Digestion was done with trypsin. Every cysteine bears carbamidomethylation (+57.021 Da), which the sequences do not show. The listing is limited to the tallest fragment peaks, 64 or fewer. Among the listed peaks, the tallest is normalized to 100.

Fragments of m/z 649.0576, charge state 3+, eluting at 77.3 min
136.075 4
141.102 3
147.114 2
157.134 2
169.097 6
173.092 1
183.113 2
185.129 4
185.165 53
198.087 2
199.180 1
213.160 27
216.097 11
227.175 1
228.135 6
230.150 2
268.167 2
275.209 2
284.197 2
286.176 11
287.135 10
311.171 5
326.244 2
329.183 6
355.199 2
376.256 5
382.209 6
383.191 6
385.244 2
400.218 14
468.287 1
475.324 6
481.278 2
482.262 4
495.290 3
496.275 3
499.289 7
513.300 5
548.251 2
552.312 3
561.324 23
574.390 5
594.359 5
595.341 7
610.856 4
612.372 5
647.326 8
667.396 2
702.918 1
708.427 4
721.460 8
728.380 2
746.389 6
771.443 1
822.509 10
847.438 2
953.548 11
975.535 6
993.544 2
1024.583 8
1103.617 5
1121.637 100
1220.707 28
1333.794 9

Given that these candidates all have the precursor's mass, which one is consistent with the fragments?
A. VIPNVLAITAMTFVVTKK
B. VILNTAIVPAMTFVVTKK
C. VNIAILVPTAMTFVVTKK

B
How many b and y ions does each candidate match? 10 for A, 19 for B and 9 for C.

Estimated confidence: 0.99
Fragment assignments: 147.114 -> y1 +K, 275.209 -> y2 +K, 376.256 -> y3 +T, 475.324 -> y4 +V, 574.390 -> y5 +V, 721.460 -> y6 +F, 822.509 -> y7 +T, 953.548 -> y8 +M, 1024.583 -> y9 +A, 1121.637 -> y10 +P, 561.324 -> y10^2+, 1220.707 -> y11 +V, 610.856 -> y11^2+, 1333.794 -> y12 +I, 667.396 -> y12^2+, 702.918 -> y13^2+ +A, 213.160 -> b2 +VI, 326.244 -> b3 +L, 612.372 -> b6 +NTA, 594.359 -> b6-H2O, 595.341 -> b6-NH3, 708.427 -> b7-NH3, 185.165 -> a2, 141.102 -> int. PA-CO, 157.134 -> int. AI-CO, 169.097 -> int. PA, 173.092 -> int. TA, 185.129 -> int. AI, 198.087 -> int. NT-H2O, 199.180 -> int. IL-CO, 216.097 -> int. NT, 227.175 -> int. IL, 228.135 -> int. LN, 230.150 -> int. TK, 268.167 -> int. VPA, 284.197 -> int. AIV, 286.176 -> int. TAI, 287.135 -> int. NTA, 311.171 -> int. LNT-H2O, 329.183 -> int. LNT, 385.244 -> int. TAIV, 400.218 -> int. LNTA, 548.251 -> int. PAMTF, 647.326 -> int. PAMTFV